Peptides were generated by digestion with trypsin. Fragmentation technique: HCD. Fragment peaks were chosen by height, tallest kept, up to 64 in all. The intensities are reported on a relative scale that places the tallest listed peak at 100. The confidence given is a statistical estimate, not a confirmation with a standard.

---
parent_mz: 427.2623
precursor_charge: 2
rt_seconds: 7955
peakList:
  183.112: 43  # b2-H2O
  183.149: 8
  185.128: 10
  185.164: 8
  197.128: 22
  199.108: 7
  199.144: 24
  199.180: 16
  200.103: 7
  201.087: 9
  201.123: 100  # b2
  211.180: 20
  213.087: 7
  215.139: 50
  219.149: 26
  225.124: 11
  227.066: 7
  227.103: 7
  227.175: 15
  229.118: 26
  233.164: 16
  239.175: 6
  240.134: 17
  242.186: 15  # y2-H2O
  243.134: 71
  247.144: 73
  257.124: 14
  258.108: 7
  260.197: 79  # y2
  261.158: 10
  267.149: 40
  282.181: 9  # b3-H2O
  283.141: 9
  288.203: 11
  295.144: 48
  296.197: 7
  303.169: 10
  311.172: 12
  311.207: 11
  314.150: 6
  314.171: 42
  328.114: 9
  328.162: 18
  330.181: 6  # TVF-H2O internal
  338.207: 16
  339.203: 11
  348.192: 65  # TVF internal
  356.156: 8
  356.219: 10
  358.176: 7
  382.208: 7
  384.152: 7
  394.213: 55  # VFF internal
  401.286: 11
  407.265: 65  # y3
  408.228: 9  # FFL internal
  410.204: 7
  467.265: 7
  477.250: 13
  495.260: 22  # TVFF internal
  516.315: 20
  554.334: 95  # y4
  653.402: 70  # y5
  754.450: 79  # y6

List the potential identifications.
1) VTVFFLK, 99%

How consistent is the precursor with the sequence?
By calculation the m/z is 427.2627, which means an error of -1.0 ppm.

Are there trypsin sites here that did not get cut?
None.

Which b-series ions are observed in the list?
b2.

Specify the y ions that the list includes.
y2, y3, y4, y5 and y6.